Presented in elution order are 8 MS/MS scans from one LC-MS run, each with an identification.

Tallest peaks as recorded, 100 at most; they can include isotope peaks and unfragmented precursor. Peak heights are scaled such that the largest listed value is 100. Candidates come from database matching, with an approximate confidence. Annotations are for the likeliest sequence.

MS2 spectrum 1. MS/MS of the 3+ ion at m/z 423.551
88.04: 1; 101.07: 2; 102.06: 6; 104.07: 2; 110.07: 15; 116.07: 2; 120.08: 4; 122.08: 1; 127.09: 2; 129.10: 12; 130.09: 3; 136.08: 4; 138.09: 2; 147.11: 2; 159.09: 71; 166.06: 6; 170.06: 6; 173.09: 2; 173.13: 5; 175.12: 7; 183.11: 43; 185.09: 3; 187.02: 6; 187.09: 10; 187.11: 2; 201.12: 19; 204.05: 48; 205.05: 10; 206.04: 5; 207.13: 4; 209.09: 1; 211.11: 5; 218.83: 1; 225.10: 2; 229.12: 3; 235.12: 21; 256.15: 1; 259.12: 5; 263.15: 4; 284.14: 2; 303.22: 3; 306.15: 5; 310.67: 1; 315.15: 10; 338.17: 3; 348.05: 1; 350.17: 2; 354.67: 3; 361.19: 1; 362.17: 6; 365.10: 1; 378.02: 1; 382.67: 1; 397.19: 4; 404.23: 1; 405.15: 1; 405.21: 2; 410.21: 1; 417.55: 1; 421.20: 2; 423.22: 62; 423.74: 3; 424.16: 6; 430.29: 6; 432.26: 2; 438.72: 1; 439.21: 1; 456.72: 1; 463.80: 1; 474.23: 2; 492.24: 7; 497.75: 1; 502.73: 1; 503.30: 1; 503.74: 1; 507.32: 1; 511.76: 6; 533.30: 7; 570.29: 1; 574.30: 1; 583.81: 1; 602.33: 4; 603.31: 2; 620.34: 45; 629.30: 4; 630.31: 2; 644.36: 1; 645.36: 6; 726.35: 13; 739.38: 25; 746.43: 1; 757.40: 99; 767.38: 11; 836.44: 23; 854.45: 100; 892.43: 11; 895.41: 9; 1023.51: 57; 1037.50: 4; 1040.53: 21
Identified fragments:
y1+ 147.11
y2+ 303.22
y3+ 432.26
y4+ 533.30
y5+ 620.34
y5++ 310.67
y6+ 757.40
y7+ 854.45
y8+ 1040.53
b2+ 229.12
y1-H2O+ 129.10
y1-NH3+ 130.09
y5-H2O+ 602.33
y5-NH3+ 603.31
y6-H2O+ 739.38
y7-H2O+ 836.44
y8-NH3+ 1023.51
y8-H2O++ 511.76
b2-H2O+ 211.11
b3-H2O+ 397.19
a1+ 102.06
a2+ 201.12
prec-H2O+++ 417.55
int(HS) 225.10
int(PH) 235.12
int(WP-CO) 256.15
int(WP) 284.14
int(WPH) 421.20
int(STER) 474.23
immonium H 110.07
immonium W 159.09
Suggested sequence: EVWPHSTERK
Posterior probability: 0.99

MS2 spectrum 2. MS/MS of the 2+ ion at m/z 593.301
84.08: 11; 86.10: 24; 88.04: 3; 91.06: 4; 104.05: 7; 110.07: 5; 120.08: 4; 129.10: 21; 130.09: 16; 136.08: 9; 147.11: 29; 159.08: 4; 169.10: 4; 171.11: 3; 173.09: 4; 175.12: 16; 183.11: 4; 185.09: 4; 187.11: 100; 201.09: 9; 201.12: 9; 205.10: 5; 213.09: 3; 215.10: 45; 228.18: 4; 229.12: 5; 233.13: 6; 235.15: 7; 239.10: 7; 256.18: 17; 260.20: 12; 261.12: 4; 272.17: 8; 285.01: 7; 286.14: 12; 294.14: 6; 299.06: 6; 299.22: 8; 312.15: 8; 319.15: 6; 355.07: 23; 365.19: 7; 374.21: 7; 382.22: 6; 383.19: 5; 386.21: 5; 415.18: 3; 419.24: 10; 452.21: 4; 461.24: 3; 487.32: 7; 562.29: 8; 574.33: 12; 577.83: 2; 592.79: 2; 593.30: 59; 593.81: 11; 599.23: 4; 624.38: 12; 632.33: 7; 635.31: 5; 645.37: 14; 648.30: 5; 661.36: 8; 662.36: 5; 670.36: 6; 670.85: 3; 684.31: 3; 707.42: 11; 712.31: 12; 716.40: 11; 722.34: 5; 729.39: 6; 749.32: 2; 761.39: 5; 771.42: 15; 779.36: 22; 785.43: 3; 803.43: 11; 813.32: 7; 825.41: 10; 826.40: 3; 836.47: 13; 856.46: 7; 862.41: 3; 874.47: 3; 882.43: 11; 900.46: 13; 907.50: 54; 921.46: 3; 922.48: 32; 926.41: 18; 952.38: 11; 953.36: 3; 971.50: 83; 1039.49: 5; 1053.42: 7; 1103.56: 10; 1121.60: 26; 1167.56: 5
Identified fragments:
y1+ 147.11
y2+ 260.20
y4+ 487.32
y5+ 624.38
y6+ 771.42
y6++ 386.21
y7+ 900.46
y8+ 971.50
b2+ 215.10
b3+ 286.14
b4+ 415.18
b7+ 813.32
b8+ 926.41
b9+ 1039.49
y1-H2O+ 129.10
y1-NH3+ 130.09
y6-CH4SO+ 707.42
y7-CH4SO+ 836.47
y8-CH4SO+ 907.50
b7-CH4SO+ 749.32
b8-CH4SO+ 862.41
a1+ 88.04
a2+ 187.11
prec++ 593.30
int(HNI) 365.19
immonium K-NH3 84.08
immonium L/I 86.10
immonium M 104.05
immonium H 110.07
prec++ iso1 593.81
Suggested sequence: DVAEM[Oxidation]HNILK
Posterior probability: 0.99

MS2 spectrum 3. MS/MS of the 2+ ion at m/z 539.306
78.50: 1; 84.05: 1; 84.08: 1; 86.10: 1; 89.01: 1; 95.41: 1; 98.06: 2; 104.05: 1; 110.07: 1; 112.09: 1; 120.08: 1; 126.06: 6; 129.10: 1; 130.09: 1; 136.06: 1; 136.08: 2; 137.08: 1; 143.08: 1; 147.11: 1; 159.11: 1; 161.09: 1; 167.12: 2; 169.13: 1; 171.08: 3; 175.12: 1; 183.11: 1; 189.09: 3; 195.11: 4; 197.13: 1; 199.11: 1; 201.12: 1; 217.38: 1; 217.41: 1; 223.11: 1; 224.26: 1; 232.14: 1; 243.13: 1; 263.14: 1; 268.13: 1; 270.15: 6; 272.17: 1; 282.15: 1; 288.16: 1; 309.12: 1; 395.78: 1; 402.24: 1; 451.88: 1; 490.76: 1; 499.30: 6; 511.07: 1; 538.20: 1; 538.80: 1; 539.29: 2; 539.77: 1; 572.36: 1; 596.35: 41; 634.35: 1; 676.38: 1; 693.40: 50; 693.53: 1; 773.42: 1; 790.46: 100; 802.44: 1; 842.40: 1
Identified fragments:
y1+ 175.12
y2+ 232.14
y4+ 402.24
y5+ 499.30
y6+ 596.35
y7+ 693.40
y8+ 790.46
b2+ 189.09
b3+ 288.16
y7-NH3+ 676.38
y8-NH3+ 773.42
b2-H2O+ 171.08
b3-H2O+ 270.15
a2+ 161.09
int(PP-CO) 167.12
int(VP-CO) 169.13
int(PP) 195.11
int(VP) 197.13
immonium R-NH3 112.09
Suggested sequence: TSVPPPPAVGR
Posterior probability: 0.99

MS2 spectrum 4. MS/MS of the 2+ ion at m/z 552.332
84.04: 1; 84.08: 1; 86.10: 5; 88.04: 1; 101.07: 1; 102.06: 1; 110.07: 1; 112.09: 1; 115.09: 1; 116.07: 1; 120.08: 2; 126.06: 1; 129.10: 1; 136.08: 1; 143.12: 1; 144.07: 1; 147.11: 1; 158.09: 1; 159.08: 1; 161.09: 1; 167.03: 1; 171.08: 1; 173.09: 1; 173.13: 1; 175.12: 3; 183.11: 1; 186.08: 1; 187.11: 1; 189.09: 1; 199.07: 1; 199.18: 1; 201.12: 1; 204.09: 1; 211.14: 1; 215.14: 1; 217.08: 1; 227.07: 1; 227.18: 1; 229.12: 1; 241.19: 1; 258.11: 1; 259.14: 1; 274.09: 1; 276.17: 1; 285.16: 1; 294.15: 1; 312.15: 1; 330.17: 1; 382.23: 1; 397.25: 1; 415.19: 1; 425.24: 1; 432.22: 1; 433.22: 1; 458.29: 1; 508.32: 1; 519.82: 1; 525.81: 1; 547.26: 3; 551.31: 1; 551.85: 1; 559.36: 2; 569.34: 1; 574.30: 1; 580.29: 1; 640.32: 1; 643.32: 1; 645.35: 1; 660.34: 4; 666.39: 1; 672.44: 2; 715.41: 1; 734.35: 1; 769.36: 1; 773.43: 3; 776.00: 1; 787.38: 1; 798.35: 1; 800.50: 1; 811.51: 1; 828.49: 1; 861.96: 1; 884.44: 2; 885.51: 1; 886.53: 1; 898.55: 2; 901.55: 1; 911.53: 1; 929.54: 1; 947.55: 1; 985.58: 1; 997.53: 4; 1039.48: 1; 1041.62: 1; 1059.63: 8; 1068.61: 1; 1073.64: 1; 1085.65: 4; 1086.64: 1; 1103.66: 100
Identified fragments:
y1+ 175.12
y2+ 276.17
y5+ 559.36
y6+ 672.44
y8++ 458.29
b2+ 189.09
b4+ 432.22
b7+ 715.41
b8+ 828.49
b9+ 929.54
y1-NH3+ 158.09
y2-NH3+ 259.14
y7-NH3+ 811.51
y8-NH3+ 898.55
y9-NH3+ 985.58
b2-H2O+ 171.08
b3-H2O+ 258.11
b4-NH3+ 415.19
b9-H2O+ 911.53
a2+ 161.09
a8+ 800.50
a9+ 901.55
prec+ 1103.66
immonium L/I 86.10
immonium R-NH3 112.09
Suggested sequence: TSSRIGLLTR
Posterior probability: 0.90

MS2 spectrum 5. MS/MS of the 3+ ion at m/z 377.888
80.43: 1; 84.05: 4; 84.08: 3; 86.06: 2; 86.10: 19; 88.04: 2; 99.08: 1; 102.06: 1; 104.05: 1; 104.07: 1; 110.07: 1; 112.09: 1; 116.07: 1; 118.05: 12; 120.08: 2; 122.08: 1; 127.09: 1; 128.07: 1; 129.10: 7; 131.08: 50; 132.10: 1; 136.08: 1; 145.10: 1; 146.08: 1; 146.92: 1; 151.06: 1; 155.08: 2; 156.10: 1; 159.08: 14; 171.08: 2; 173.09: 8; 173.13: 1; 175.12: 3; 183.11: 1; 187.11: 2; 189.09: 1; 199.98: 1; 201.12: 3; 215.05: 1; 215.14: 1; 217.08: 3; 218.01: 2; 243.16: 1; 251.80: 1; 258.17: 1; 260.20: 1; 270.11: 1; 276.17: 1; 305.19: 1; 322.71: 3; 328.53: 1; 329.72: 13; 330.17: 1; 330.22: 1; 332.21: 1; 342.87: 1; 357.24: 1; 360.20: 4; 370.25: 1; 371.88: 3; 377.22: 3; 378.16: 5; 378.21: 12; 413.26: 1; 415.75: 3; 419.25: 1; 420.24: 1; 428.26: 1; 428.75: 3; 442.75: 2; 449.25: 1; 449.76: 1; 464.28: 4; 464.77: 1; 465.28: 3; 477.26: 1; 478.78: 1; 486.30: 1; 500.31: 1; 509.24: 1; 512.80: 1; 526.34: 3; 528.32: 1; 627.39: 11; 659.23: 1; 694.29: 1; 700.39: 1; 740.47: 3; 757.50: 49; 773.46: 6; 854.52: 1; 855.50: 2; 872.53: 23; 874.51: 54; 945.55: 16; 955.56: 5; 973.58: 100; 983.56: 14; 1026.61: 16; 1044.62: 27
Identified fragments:
y1+ 175.12
y2+ 276.17
y5++ 322.71
y7+ 872.53
y8+ 973.58
y9+ 1044.62
b2+ 159.08
b7+ 700.39
y4-NH3+ 528.32
y5-NH3+ 627.39
y7-H2O+ 854.52
y7-NH3+ 855.50
y7-NH3++ 428.26
y8-H2O+ 955.56
y8-NH3++ 478.78
y9-H2O+ 1026.61
a2+ 131.08
prec-H2O+++ 371.88
int(AT-CO) 145.10
int(AT-H2O) 155.08
int(AT) 173.09
int(TEV) 330.17
immonium E-H2O 84.05
immonium L/I 86.10
immonium E 102.06
immonium R-NH3 112.09
Suggested sequence: SATEVVLRTR
Posterior probability: 0.98

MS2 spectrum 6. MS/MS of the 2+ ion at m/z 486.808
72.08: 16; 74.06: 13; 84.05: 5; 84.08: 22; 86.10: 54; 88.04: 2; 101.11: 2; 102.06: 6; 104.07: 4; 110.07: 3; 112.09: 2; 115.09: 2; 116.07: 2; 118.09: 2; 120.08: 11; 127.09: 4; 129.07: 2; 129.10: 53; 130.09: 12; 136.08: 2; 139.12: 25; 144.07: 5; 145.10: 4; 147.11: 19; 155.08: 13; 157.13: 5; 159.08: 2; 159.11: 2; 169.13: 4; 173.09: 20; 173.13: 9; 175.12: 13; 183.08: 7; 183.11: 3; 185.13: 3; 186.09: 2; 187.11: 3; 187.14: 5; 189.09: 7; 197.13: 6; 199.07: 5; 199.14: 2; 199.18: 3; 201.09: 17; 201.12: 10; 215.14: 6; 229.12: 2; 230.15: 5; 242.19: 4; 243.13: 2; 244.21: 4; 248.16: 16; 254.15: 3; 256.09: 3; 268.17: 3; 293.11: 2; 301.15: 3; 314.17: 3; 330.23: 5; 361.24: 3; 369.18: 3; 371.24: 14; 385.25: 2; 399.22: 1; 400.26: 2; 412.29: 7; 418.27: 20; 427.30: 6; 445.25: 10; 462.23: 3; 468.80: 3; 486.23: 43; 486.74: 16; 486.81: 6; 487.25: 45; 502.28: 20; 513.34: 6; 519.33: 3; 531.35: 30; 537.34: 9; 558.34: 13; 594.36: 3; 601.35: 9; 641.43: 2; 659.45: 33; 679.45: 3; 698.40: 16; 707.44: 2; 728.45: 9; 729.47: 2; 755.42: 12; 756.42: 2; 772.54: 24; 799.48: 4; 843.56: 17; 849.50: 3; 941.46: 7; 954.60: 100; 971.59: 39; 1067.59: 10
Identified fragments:
y1+ 147.11
y2+ 248.16
y3+ 361.24
y4+ 418.27
y5+ 531.35
y6+ 659.45
y6++ 330.23
y8+ 843.56
b2+ 201.09
b3+ 314.17
y1-H2O+ 129.10
y1-NH3+ 130.09
y2-H2O+ 230.15
y4-H2O+ 400.26
y4-NH3++ 201.12
y5-H2O+ 513.34
y6-H2O+ 641.43
b2-H2O+ 183.08
b5-H2O+ 537.34
b6-H2O+ 594.36
b7-H2O+ 707.44
a1+ 102.06
a2+ 173.09
prec++ 486.81
int(IGLT) 385.25
int(IKIG) 412.29
immonium T 74.06
immonium E-H2O 84.05
immonium K-NH3 84.08
immonium L/I 86.10
immonium K 101.11
Suggested sequence: EAIKIGLTK
Posterior probability: 0.99
Likely interfering peptide: ATAGIIGVNR (2+, m/z 486.29): y1+ 175.12, b4+ 301.15, y4+ 445.25, y5+ 558.34, y8+ 799.48

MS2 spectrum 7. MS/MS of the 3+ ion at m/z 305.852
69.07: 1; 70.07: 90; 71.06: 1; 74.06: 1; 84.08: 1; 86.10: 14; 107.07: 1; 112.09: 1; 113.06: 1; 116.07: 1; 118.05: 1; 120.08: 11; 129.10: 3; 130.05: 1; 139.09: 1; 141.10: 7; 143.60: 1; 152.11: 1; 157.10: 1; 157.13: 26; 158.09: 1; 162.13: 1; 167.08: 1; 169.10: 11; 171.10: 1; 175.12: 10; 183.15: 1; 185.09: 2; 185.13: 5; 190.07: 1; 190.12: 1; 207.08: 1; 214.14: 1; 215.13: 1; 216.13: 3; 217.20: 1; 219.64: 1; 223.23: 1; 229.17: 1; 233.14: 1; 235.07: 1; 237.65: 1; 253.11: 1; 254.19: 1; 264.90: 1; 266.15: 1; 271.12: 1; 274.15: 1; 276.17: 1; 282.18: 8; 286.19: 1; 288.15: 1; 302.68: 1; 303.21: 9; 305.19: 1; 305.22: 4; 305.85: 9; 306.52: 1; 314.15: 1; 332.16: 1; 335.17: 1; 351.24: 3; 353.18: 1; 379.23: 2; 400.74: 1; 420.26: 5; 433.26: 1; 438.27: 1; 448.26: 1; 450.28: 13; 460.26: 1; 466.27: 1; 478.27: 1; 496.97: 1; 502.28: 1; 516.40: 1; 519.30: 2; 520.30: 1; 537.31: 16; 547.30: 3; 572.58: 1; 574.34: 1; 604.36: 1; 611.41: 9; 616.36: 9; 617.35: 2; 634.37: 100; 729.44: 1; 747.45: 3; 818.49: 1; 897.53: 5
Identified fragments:
y1+ 175.12
y2+ 303.21
y2++ 152.11
y3+ 450.28
y4+ 537.31
y5+ 634.37
y6+ 747.45
y7+ 818.49
b2+ 169.10
b3+ 282.18
b4+ 379.23
b5+ 466.27
y1-NH3+ 158.09
y2-NH3+ 286.19
y2-NH3++ 143.60
y3-NH3+ 433.26
y4-H2O+ 519.30
y5-H2O+ 616.36
y5-NH3+ 617.35
y6-H2O+ 729.44
y7-H2O++ 400.74
b5-H2O+ 448.26
a2+ 141.10
a3+ 254.19
a4+ 351.24
a5+ 438.27
prec+++ 305.85
int(PS-CO) 157.10
int(AI-CO) 157.13
int(PS-H2O) 167.08
int(PS) 185.09
int(AI) 185.13
int(FK) 276.17
int(PSF-H2O) 314.15
int(PSF) 332.16
int(PSFK) 460.26
immonium P 70.07
immonium K-NH3 84.08
immonium L/I 86.10
immonium R-NH3 112.09
immonium F 120.08
Suggested sequence: PAIPSFKR
Posterior probability: 0.99

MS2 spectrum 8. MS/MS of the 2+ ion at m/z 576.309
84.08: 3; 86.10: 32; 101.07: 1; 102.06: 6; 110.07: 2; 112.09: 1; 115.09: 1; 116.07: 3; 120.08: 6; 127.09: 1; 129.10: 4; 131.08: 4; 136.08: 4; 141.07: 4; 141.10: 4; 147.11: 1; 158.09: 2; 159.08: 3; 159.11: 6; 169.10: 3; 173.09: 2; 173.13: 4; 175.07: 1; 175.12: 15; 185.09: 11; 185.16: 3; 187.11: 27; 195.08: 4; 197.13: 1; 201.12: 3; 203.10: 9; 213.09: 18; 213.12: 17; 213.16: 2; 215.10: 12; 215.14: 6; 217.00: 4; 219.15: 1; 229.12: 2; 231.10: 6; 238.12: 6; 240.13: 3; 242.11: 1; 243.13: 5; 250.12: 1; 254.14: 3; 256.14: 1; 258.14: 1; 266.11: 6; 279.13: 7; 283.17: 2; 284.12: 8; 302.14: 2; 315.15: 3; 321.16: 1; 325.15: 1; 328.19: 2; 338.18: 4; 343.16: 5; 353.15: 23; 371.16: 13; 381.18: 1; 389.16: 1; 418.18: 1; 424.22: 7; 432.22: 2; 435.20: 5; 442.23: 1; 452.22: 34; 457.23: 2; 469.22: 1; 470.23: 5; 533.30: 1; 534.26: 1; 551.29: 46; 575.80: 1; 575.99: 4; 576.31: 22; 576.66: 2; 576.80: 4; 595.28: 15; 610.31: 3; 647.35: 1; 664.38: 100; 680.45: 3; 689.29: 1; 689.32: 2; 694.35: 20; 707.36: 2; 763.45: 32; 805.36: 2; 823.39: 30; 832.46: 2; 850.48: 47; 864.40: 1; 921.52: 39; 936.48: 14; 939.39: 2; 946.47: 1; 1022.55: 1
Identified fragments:
y1+ 175.12
y2+ 338.18
y3+ 452.22
y4+ 551.29
y5+ 664.38
y6+ 763.45
y7+ 850.48
y8+ 921.52
y9+ 1022.55
b2+ 231.10
b3+ 302.14
y1-NH3+ 158.09
y2-NH3+ 321.16
y3-NH3+ 435.20
y5-NH3+ 647.35
y7-H2O+ 832.46
b2-H2O+ 213.09
b3-H2O+ 284.12
b4-H2O+ 371.16
b5-H2O+ 470.23
a1+ 102.06
a2+ 203.10
int(AS-CO) 131.08
int(AS-H2O) 141.07
int(AS) 159.08
int(SV-CO) 159.11
int(SV-H2O) 169.10
int(TA) 173.09
int(VL-CO) 185.16
int(SV) 187.11
int(VL) 213.16
int(ASV-H2O) 240.13
int(ASV) 258.14
immonium L/I 86.10
immonium R-NH3 112.09
immonium Y 136.08
Suggested sequence: ETASVLVNYR
Posterior probability: 0.99

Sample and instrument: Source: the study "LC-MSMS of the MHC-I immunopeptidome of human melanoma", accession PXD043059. The sample under study is from Homo sapiens. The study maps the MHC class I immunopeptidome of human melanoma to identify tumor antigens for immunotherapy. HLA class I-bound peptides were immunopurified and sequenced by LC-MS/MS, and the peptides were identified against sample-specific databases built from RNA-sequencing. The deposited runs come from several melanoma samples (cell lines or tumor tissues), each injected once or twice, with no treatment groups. Experimental condition: extract: MHC class I immunoprecipitated peptides. The peptides were analyzed without enzymatic digestion. Note that the instrument was orbitrap.